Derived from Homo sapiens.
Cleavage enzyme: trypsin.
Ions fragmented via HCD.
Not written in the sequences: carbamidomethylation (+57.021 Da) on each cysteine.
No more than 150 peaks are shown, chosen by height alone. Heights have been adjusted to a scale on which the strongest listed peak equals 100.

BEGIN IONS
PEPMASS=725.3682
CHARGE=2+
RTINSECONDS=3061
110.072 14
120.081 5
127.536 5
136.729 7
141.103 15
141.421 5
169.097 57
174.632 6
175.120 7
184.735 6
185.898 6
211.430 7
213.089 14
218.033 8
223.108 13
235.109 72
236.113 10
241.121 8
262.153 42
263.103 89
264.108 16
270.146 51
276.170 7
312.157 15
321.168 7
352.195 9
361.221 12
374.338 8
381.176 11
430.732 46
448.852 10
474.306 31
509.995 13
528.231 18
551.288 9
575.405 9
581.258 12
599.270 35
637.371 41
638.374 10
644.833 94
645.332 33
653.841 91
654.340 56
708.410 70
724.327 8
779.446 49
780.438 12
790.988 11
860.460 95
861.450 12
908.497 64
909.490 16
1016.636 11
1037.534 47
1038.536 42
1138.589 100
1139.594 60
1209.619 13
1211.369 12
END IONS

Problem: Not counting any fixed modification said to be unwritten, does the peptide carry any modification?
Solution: Yes, it carries acetylation on the N-terminus.

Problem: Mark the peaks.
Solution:
175.120	y1
262.153	y2
361.221	y3
474.306	y4
637.371	y5
708.410	y6
779.446	y7
908.497	y8
1037.534	y9
1138.589	y10
1209.619	y11
653.841	y12^2
241.121	b2
312.157	b3
644.833	y12-H2O^2
223.108	b2-H2O
141.103	int PA-CO
169.097	int PA
235.109	int AY
270.146	int PAT
528.231	int PATEE
599.270	int PATEEA
236.113	int AY isotope
638.374	y5 isotope
645.332	y12-H2O^2 isotope
654.340	y12^2 isotope
1038.536	y9 isotope
1139.594	y10 isotope

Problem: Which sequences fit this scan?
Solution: {"(ac)-TPATEEAAYLVSR": "firm, 99%"}